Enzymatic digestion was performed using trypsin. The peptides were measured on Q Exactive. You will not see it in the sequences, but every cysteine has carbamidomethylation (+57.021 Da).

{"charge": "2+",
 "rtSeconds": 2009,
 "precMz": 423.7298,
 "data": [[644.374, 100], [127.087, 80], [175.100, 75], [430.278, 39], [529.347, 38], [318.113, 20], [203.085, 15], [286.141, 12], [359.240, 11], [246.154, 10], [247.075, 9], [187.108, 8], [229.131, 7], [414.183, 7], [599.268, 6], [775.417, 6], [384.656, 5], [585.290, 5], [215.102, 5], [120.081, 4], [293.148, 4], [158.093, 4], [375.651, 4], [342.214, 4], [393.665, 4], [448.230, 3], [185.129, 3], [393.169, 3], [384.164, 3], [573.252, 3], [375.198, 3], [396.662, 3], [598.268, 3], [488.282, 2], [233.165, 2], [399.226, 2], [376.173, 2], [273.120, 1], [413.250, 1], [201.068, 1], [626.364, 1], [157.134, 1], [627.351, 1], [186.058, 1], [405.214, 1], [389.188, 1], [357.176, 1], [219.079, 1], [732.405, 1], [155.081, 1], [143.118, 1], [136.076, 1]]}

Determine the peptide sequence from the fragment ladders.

The precursor, m/z 423.7298 with charge state 2+, has neutral mass 845.445 Da.

y ladder (C-terminus first), start = water + proton (19.018):
y2 246.154: +227.136 = tentatively A + R, or L/I + N, or Q + V, order unknown
y3 359.240: +113.086 = L/I
y4 430.278: +71.038 = A
y5 529.347: +99.069 = V
y6 644.374: +115.027 = D
y7 775.417: +131.043 = M
The whole peptide (MH+) lies 71.04 above the last y ion, matching A

From a start of one proton (1.007), the b ions read from the N-terminal end:
b2 203.085: +202.078 = tentatively A + M, or D + S, or T + T, order unknown
b3 318.113: +115.028 = D

Sequence with mass gaps: AMDVAL[gap 227.136]. L is written for L/I.

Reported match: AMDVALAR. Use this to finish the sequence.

AR weighs 227.138, for the gap of 227.136.
Calculated mass 845.443 Da; observed 845.445 Da.

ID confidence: 99%
Assignments: {"157.134": "internal AL-CO", "158.093": "y1-NH3", "185.129": "internal AL", "187.108": "internal DV-CO", "203.085": "b2", "215.102": "internal DV", "219.079": "internal MD-CO", "229.131": "y2-NH3", "246.154": "y2", "247.075": "internal MD", "286.141": "internal DVA", "318.113": "b3", "342.214": "y3-NH3", "359.240": "y3", "399.226": "internal DVAL", "413.250": "y4-NH3", "430.278": "y4", "529.347": "y5", "626.364": "y6-H2O", "627.351": "y6-NH3", "644.374": "y6", "775.417": "y7"}